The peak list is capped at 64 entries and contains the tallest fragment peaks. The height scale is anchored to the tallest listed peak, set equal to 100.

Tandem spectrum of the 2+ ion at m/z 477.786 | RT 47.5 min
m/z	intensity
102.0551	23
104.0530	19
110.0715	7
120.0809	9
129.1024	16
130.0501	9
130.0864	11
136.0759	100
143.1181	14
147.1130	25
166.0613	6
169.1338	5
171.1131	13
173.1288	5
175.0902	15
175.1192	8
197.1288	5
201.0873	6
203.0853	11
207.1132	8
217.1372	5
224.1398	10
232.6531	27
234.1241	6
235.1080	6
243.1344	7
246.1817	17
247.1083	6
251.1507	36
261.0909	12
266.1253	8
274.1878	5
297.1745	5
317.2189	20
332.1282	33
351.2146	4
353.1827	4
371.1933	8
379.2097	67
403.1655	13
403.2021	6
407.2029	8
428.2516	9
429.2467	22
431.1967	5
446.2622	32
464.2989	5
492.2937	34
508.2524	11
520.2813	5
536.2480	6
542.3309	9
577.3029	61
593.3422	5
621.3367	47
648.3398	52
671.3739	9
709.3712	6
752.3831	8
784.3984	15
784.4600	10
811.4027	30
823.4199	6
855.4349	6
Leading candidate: VALELPANK (confidence 90%)
Mods: none; Monoisotopic mass: 953.5546 Da; Share of listed intensity explained: 16%; Backbone bonds with an ion: 6 of 8; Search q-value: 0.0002; Residues whose order the peaks leave open: P6-N8
Fragment ions: 102.0551 = Imm-E | 129.1024 = y1-18 | 130.0864 = y1-17 | 143.1181 = a2 | 147.1130 = y1 | 171.1131 = b2 | 428.2516 = y8(2+) | 429.2467 = y4 | 542.3309 = y5 | 671.3739 = y6 | 784.4600 = y7
Apparently also in the isolation window: IHQIEYAMEAVK [z=3] - 246.1817 = y2 | 251.1507 = b2 | 317.2189 = y3 | 379.2097 = b3 | 446.2622 = y4 | 492.2937 = b4 | 577.3029 = y5 | 621.3367 = b5 | 648.3398 = y6 | 784.3984 = b6 | 811.4027 = y7 | 855.4349 = b7

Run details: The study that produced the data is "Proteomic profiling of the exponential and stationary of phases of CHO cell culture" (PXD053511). The sample material stems from Cricetulus griseus. Conditions of this sample: strain: CHO-K1GS (non-antibody producing); material: cell pellet; medium: CD FortiCHO with 4 mM L-glutamine; treatment: cycloheximide before harvest; dose: 100 µg/ml for 5 min; time: 96 h (exponential phase). The protein sample was treated with trypsin for digestion. MS instrument: Orbitrap Eclipse | fragmentation: HCD.